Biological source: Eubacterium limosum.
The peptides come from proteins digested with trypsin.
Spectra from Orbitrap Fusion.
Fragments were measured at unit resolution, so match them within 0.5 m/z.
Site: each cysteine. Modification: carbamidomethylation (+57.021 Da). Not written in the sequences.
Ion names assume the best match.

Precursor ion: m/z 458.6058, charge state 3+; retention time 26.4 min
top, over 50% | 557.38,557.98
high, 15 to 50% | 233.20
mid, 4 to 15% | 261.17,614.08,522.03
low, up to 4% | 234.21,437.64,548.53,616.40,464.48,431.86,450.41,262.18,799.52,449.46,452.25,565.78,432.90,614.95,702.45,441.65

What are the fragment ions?
a2 233.20, b2 261.17, y9^2 522.03, y10-H2O^2 548.53, y10^2 557.38, y11^2 614.08, y6 702.45, y7 799.52

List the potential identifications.
FLADKPELLVTK
Reliability: very strong

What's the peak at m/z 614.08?
The signal at m/z 614.08 is annotated y11^2: the last 11 residues (LADKPELLVTK), charge 2+.

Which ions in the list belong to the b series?
b2.

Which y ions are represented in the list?
y6, y7, y9, y10 and y11.